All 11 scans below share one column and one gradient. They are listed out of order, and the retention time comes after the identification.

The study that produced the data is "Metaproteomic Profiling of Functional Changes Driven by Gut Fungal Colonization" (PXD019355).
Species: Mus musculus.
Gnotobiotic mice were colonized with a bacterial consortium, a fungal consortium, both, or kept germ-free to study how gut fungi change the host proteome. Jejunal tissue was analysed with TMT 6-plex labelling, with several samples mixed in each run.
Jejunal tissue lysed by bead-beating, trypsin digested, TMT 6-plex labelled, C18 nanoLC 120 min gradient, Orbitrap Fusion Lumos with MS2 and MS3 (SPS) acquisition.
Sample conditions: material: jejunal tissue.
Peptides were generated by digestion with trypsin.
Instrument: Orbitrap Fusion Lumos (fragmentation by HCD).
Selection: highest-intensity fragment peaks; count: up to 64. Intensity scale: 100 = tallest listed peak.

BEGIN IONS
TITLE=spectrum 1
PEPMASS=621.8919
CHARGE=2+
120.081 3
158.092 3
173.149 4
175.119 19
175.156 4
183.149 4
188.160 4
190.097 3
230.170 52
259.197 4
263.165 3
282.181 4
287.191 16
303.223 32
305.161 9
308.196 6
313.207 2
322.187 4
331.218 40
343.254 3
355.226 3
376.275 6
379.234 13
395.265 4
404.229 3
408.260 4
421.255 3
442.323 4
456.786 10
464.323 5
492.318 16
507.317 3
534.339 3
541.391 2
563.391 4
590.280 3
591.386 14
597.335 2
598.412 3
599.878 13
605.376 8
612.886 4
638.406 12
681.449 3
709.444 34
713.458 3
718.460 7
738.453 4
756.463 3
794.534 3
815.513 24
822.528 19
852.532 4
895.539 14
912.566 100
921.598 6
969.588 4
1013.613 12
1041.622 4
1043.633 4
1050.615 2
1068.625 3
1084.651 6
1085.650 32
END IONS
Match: (+229.16)-TPPLALVFR
Confidence: near certain
Runners-up: none in contention
Annotated peaks:
* 912.566 = y8
* 230.170 = tag ion
* 331.218 = b1
* 709.444 = b5
* 303.223 = a1
* 815.513 = y7
* 175.119 = y1
* 822.528 = b6
* 492.318 = internal PPLAL
* 591.386 = internal PPLALV
* 895.539 = y8-NH3
* 379.234 = internal PPLA
* 638.406 = b4
* 456.786 = y8(2+)
* 305.161 = y2-NH3
* 605.376 = y5
* 718.460 = y6
* 308.196 = internal PPL
* 921.598 = b7
* 612.886 = p-H2O(2+)
* 282.181 = internal PLA
* 395.265 = internal PLAL
* 408.260 = y7(2+)
* 322.187 = y2
* 534.339 = y4
* 421.255 = y3
* 120.081 = immonium F
* 507.317 = b3-H2O
* 681.449 = a5
* 794.534 = a6
* 158.092 = y1-NH3
* 404.229 = y3-NH3
Elution time: 105.7 minutes

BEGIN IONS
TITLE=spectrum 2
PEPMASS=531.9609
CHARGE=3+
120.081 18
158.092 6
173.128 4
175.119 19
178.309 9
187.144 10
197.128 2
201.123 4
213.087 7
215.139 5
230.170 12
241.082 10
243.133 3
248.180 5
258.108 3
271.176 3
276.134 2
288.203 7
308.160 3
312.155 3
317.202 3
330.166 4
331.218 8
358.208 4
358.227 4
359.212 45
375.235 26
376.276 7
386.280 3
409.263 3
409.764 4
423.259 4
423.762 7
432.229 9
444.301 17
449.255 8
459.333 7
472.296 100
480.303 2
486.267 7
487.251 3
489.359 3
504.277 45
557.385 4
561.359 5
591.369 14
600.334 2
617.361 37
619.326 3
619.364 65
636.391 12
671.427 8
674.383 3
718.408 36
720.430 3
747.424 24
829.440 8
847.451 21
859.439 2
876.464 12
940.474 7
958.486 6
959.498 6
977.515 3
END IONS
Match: (+229.16)-ELFQETLESLR
Confidence: near certain
Runners-up: none in contention
Annotated peaks:
* 472.296 = b2
* 619.364 = b3
* 504.277 = y4
* 359.212 = b1
* 617.361 = y5
* 718.408 = y6
* 375.235 = y3
* 747.424 = b4
* 847.451 = y7
* 175.119 = y1
* 120.081 = immonium F
* 444.301 = a2
* 591.369 = a3
* 876.464 = b5
* 230.170 = tag ion
* 187.144 = internal TL-CO
* 829.440 = y7-H2O
* 331.218 = a1
* 288.203 = y2
* 486.267 = y4-H2O
* 959.498 = b6-H2O
* 158.092 = y1-NH3
* 958.486 = y8-NH3
* 215.139 = internal TL
* 173.128 = internal SL-CO
* 358.208 = y3-NH3
* 201.123 = internal SL
* 330.166 = internal LES
* 243.133 = internal LE
* 487.251 = y4-NH3
* 258.108 = internal QE
* 312.155 = internal LES-H2O
* 271.176 = y2-NH3
* 977.515 = b6
* 197.128 = internal TL-H2O
* 859.439 = b5-NH3
* 276.134 = internal FQ
* 600.334 = y5-NH3
Elution time: 108.6 minutes

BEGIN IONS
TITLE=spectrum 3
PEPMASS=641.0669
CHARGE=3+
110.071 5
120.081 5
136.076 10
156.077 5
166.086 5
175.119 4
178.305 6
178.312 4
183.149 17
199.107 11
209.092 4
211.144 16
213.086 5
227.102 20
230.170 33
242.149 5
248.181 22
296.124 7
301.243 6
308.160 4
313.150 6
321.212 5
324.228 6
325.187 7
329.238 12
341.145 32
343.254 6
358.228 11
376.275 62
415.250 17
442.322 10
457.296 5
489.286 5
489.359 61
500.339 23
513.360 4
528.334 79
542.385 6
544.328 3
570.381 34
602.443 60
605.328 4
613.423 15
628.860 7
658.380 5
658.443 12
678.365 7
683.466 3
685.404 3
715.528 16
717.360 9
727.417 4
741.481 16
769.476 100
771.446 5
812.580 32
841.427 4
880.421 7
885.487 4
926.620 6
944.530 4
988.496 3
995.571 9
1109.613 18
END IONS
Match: (+229.16)-QGLLQPENPLLLK(+229.16)
Confidence: near certain
Runners-up: none in contention
Annotated peaks:
* 769.476 = b5
* 528.334 = b3
* 376.275 = y1
* 489.359 = y2
* 602.443 = y3
* 230.170 = tag ion
* 341.145 = internal PEN
* 812.580 = y5
* 500.339 = a3
* 227.102 = internal PE
* 1109.613 = b8
* 415.250 = b2
* 183.149 = internal PL-CO
* 741.481 = a5
* 211.144 = internal PL
* 715.528 = y4
* 358.228 = b1
* 199.107 = internal PE-CO
* 995.571 = b7
* 325.187 = internal NPL
* 324.228 = internal PLL
* 926.620 = y6
* 242.149 = internal LQ
* 209.092 = internal PE-H2O
Elution time: 109.5 minutes

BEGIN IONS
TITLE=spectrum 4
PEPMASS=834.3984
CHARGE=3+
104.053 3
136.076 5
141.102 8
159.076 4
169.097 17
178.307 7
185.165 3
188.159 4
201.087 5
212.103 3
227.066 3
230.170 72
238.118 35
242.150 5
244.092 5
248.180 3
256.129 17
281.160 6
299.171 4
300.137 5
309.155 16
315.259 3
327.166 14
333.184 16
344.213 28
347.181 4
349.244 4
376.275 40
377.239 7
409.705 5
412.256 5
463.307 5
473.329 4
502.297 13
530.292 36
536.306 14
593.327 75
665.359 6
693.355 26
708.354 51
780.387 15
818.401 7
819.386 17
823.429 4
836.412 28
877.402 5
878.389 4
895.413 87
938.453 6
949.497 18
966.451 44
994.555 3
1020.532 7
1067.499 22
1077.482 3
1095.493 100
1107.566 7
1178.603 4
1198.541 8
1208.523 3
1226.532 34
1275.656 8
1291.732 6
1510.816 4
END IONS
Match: (+229.16)-NWYSDAEMPASALQDGC(+57.02)K(+229.16)
Confidence: near certain
Runners-up: none in contention
Annotated peaks:
* 1095.493 = b7
* 895.413 = b5
* 593.327 = y3
* 230.170 = tag ion
* 708.354 = y4
* 966.451 = b6
* 376.275 = y1
* 530.292 = b2
* 238.118 = internal PAS-H2O
* 1226.532 = b8
* 836.412 = y5
* 344.213 = b1
* 693.355 = b3
* 1067.499 = a7
* 949.497 = y6
* 169.097 = internal PA
* 819.386 = y5-NH3
* 256.129 = internal PAS
* 780.387 = b4
* 536.306 = y2
* 327.166 = internal PASA
* 502.297 = a2
* 141.102 = internal PA-CO
* 1275.656 = y10
* 1198.541 = a8
* 818.401 = y5-H2O
* 1020.532 = y7
* 1107.566 = y8
* 665.359 = a3
* 938.453 = a6
* 409.705 = y5-H2O(2+)
* 877.402 = b5-H2O
* 201.087 = internal AE
* 300.137 = internal MPA
* 244.092 = internal QD
* 136.076 = immonium Y
* 242.150 = internal LQ
* 878.389 = b5-NH3
* 159.076 = internal AS
* 1178.603 = y9
* 1208.523 = b8-H2O
* 1077.482 = b7-H2O
* 104.053 = immonium M
Elution time: 96.6 minutes

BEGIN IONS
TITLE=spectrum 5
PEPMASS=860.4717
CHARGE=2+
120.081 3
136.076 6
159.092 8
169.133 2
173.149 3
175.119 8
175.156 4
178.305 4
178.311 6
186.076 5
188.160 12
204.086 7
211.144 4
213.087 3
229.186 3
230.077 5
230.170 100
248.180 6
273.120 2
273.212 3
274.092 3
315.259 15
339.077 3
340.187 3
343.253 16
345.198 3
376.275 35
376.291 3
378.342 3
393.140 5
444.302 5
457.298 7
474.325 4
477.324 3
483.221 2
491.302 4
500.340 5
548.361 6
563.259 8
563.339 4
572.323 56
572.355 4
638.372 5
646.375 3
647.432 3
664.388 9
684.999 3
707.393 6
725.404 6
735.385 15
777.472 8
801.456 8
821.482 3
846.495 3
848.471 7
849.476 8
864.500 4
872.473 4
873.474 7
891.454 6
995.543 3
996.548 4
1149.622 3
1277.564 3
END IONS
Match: (+229.16)-LNDYIFSFDK(+229.16)
Confidence: near certain
Runners-up: none in contention
Annotated peaks:
* 230.170 = tag ion
* 572.323 = b3
* 376.275 = y1
* 343.253 = b1
* 735.385 = b4
* 315.259 = a1
* 457.298 = b2
* 848.471 = b5
* 707.393 = y4-H2O
* 136.076 = immonium Y
* 725.404 = y4
* 393.140 = internal NDY
* 638.372 = y3
* 491.302 = y2
* 872.473 = y5
* 996.548 = b6 isotope
* 995.543 = b6
* 120.081 = immonium F
Elution time: 117.3 minutes

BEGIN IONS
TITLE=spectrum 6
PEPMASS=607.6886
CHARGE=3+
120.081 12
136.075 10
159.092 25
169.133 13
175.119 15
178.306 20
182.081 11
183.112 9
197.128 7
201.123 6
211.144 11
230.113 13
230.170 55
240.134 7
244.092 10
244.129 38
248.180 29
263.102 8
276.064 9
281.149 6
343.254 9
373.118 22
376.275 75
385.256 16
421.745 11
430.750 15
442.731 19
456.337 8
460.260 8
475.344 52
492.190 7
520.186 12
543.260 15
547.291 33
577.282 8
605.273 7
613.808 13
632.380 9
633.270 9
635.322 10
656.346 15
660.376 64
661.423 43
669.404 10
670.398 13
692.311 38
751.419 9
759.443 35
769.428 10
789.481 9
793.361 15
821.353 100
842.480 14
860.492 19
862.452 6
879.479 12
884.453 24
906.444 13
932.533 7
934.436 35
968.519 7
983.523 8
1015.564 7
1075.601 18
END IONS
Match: (+229.16)-TESIVTATQWVK(+229.16)
Confidence: near certain
Runners-up: none in contention
Annotated peaks:
* 376.275 = y1
* 660.376 = b4
* 230.170 = tag ion
* 475.344 = y2
* 661.423 = y3
* 759.443 = b5
* 547.291 = b3
* 159.092 = immonium W
* 860.492 = b6
* 842.480 = b6-H2O
* 789.481 = y4
* 632.380 = a4
* 460.260 = b2
Elution time: 95.0 minutes

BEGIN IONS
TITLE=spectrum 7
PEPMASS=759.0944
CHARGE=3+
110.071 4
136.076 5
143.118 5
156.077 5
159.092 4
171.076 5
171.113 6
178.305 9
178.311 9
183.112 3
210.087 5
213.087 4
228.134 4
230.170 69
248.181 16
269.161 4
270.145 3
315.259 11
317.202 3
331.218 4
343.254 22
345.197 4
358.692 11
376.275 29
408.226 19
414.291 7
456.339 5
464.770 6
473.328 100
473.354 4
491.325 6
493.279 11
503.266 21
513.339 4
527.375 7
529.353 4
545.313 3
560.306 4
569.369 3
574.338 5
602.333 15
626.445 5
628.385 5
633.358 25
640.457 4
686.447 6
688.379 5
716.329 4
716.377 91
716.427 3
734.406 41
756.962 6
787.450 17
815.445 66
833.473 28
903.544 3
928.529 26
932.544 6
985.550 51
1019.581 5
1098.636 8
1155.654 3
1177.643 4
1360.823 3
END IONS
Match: (+229.16)-GSEVNVIGIGTSVVTC(+57.02)PK(+229.16)
Confidence: near certain
Runners-up: none in contention
Annotated peaks:
* 473.328 = y2
* 716.377 = b5
* 230.170 = tag ion
* 815.445 = b6
* 985.550 = b8
* 734.406 = y4
* 376.275 = y1
* 833.473 = y5
* 928.529 = b7
* 633.358 = y3
* 503.266 = b3
* 787.450 = a6
* 602.333 = b4
* 1098.636 = b9
* 932.544 = y6
* 171.113 = internal IG
* 574.338 = a4
* 1019.581 = y7
* 688.379 = a5
* 143.118 = internal IG-CO
* 1177.643 = y9
* 228.134 = internal GIG
* 1155.654 = b10
Elution time: 100.3 minutes

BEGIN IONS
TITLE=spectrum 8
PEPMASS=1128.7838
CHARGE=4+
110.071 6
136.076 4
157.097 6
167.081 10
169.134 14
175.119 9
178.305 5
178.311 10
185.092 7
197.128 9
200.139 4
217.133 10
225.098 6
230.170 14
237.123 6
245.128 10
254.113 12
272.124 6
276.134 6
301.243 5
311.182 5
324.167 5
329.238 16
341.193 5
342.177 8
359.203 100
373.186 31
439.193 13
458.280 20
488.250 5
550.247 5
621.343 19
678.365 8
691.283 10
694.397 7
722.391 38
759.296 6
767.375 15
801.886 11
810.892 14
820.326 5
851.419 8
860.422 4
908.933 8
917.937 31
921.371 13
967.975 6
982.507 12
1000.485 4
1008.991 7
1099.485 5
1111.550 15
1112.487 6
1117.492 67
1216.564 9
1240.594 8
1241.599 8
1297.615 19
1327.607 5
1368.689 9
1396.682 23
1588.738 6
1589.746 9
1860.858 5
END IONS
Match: (+229.16)-VEYTPYEEGVHSVDVTYDGSPVPSSPFQVPVTEGC(+57.02)DPSR
Confidence: near certain
Runners-up: none in contention
Annotated peaks:
* 359.203 = y3
* 1117.492 = y10
* 722.391 = b4
* 917.937 = b14(2+)
* 373.186 = internal PFQ
* 1396.682 = b10
* 458.280 = b2
* 1297.615 = b9
* 621.343 = b3
* 329.238 = b1
* 1111.550 = b7
* 767.375 = b11(2+)
* 810.892 = b12(2+)
* 230.170 = tag ion
* 169.134 = internal PV-CO
* 921.371 = y8
* 439.193 = internal HSVD
* 982.507 = b6
* 254.113 = internal PSS-H2O
* 801.886 = b12-H2O(2+)
* 245.128 = y2-NH3
* 691.283 = y6
* 167.081 = internal SP-H2O
* 1589.746 = y14 isotope
* 1368.689 = a10
* 1216.564 = y11
* 175.119 = y1
* 197.128 = internal PV
* 342.177 = y3-NH3
* 908.933 = b14-H2O(2+)
* 851.419 = b13-H2O(2+)
* 1241.599 = b8 isotope
* 1240.594 = b8
* 1008.991 = b16-H2O(2+)
* 185.092 = internal SP
* 694.397 = a4
* 225.098 = internal HS
* 276.134 = internal FQ
* 110.071 = immonium H
* 157.097 = internal GV
* 1588.738 = y14
* 272.124 = internal PSS
* 820.326 = y7
* 1099.485 = y10-H2O
* 324.167 = internal VHS
* 341.193 = y3-H2O
* 550.247 = y10-H2O(2+)
* 301.243 = a1
* 136.076 = immonium Y
* 860.422 = b13(2+)
Elution time: 111.8 minutes

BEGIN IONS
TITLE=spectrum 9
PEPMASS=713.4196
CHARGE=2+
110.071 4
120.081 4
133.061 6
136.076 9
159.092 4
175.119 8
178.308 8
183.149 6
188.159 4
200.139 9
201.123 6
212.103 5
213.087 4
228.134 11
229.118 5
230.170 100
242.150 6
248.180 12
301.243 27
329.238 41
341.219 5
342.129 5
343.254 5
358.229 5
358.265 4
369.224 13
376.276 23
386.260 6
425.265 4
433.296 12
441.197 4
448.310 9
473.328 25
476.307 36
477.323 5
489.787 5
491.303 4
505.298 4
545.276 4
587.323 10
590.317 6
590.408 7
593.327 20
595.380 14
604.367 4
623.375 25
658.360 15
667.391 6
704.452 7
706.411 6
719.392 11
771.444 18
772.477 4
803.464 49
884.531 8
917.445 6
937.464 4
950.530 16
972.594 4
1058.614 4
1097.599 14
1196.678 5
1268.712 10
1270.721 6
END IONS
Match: (+229.16)-VFFPLC(+57.02)GK(+229.16)
Confidence: near certain
Runners-up: none in contention
Annotated peaks:
* 230.170 = tag ion
* 803.464 = y5
* 329.238 = b1
* 476.307 = b2
* 301.243 = a1
* 623.375 = b3
* 376.276 = y1
* 593.327 = y3
* 950.530 = y6
* 595.380 = a3
* 1097.599 = y7
* 433.296 = y2
* 448.310 = a2
* 706.411 = y4
* 120.081 = immonium F
* 358.265 = y1-H2O
Elution time: 106.8 minutes

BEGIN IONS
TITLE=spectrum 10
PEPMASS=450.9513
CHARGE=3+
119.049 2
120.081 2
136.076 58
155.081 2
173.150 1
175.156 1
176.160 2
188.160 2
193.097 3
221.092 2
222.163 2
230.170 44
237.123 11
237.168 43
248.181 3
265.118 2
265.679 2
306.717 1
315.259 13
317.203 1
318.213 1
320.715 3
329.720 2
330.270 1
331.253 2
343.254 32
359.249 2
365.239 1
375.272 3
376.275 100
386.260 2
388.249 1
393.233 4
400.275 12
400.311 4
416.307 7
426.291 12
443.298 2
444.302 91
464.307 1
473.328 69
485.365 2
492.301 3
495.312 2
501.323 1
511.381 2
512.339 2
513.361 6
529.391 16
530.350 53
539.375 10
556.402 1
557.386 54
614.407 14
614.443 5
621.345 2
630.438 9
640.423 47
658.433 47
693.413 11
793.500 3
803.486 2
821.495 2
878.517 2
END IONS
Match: (+229.16)-LTITYGPK(+229.16)
Confidence: near certain
Runners-up: none in contention
Annotated peaks:
* 376.275 = y1
* 444.302 = b2
* 473.328 = y2
* 136.076 = immonium Y
* 557.386 = b3
* 530.350 = y3
* 640.423 = b4-H2O
* 658.433 = b4
* 230.170 = tag ion
* 237.168 = y2(2+)
* 343.254 = b1
* 529.391 = a3
* 315.259 = a1
* 426.291 = b2-H2O
* 693.413 = y4
* 237.123 = internal TY-CO
* 539.375 = b3-H2O
* 630.438 = a4
* 416.307 = a2
* 793.500 = a5
* 193.097 = internal YG-CO
* 878.517 = b6
* 512.339 = y3-H2O
* 359.249 = y1-NH3
* 155.081 = internal GP
* 821.495 = b5
* 221.092 = internal YG
* 265.118 = internal TY
* 265.679 = y3(2+)
* 803.486 = b5-H2O
Elution time: 77.1 minutes

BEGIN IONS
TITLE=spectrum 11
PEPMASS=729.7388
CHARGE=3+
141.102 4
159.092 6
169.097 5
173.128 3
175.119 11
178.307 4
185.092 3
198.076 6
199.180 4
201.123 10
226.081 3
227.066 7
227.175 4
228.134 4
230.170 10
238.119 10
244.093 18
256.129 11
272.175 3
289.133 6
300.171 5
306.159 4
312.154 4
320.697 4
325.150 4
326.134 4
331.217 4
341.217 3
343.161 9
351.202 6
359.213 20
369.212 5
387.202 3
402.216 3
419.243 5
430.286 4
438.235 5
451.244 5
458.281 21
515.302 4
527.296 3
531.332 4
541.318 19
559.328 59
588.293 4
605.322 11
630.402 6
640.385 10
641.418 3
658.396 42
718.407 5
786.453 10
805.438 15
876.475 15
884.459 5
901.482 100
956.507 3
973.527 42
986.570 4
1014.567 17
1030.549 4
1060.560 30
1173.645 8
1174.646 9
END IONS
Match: (+229.16)-EVTVQDLLSPASIWLMR
Confidence: near certain
Runners-up: none in contention
Annotated peaks:
* 901.482 = b6
* 559.328 = b3
* 658.396 = b4
* 973.527 = y8
* 1060.560 = y9
* 458.281 = b2
* 359.213 = b1
* 541.318 = b3-H2O
* 244.093 = internal QD
* 1014.567 = b7
* 805.438 = y6
* 876.475 = y7
* 256.129 = internal SPA
* 605.322 = y4
* 175.119 = y1
* 238.119 = internal SPA-H2O
* 786.453 = b5
* 640.385 = b4-H2O
* 230.170 = tag ion
* 201.123 = internal VT
* 343.161 = internal VQD
* 1174.646 = y10 isotope
* 1173.645 = y10
* 630.402 = a4
* 159.092 = immonium W
* 289.133 = y2-NH3
* 718.407 = y5
* 300.171 = internal IW
* 169.097 = internal PA
* 884.459 = b6-NH3
* 419.243 = y3
* 369.212 = internal LSPA
* 227.175 = internal LL
* 588.293 = y4-NH3
* 331.217 = a1
* 430.286 = a2
* 306.159 = y2
* 986.570 = a7
* 228.134 = internal VQ
* 199.180 = internal LL-CO
* 141.102 = internal PA-CO
* 531.332 = a3
* 173.128 = internal VT-CO
* 272.175 = internal IW-CO
* 956.507 = y8-NH3
* 387.202 = internal SIW
* 402.216 = y3-NH3
* 185.092 = internal SP
Elution time: 129.7 minutes